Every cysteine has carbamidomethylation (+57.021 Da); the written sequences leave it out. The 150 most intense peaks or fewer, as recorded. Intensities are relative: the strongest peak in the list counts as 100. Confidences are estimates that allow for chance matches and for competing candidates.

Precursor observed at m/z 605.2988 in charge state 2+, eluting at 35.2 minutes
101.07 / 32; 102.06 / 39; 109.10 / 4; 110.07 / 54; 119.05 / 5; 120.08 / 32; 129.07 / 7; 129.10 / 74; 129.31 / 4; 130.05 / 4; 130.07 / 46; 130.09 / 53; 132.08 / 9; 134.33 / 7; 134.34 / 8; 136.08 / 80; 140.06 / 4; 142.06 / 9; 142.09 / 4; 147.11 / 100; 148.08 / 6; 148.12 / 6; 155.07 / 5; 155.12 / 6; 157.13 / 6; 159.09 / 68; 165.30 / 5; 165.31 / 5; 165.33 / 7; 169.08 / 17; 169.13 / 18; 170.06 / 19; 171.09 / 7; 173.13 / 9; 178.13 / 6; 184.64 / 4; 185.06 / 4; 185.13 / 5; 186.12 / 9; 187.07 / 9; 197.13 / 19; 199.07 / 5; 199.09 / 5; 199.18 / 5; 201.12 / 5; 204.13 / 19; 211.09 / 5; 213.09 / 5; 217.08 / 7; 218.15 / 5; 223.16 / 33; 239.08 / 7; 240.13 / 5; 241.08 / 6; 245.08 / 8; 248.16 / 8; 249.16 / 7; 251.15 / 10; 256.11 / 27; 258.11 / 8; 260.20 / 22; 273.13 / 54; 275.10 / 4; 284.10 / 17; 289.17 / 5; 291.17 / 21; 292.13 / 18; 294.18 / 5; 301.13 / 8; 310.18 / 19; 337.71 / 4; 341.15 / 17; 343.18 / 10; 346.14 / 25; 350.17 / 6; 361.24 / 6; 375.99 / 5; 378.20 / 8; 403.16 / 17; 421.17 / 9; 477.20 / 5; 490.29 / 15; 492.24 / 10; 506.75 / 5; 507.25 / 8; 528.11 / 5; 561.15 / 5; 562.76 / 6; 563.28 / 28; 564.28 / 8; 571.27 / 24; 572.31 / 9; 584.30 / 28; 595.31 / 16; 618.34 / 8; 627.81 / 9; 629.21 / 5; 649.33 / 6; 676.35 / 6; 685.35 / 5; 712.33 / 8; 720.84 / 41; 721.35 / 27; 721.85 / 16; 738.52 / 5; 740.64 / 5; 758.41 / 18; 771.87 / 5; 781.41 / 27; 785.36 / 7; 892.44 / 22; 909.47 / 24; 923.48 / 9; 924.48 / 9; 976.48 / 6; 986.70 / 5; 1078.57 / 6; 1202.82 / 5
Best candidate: NWQYQETIK
Conf.: high
Mods: none | Molecular formula: C55H80N14O17 | Mass error: +0.4 ppm | Explained intensity: 39% | Protein: 26S proteasome non-ATPase regulatory subunit 6 (Psmd6, Q99JI4) | Protein positions: 363-371 | Species: Mus musculus | Measured neutral mass: 1208.583 Da
Ion assignments: 101.07: imm(Q); 102.06: imm(E); 129.10: y1-H2O; 130.09: y1-NH3; 136.08: imm(Y); 147.11: y1; 148.12: y1 iso1; 159.09: imm(W); 260.20: y2; 273.13: a2; 284.10: b2-NH3; 301.13: b2; 361.24: y3; 403.16: internal YQE-H2O; 421.17: internal YQE; 490.29: y4; 618.34: y5; 781.41: y6; 892.44: y7-NH3; 909.47: y7

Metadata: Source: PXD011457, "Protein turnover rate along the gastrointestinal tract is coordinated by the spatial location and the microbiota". Species: Mus musculus. Sample conditions: fraction: SAX fraction pH 3. Proteolysis: trypsin. Dissociation method: HCD.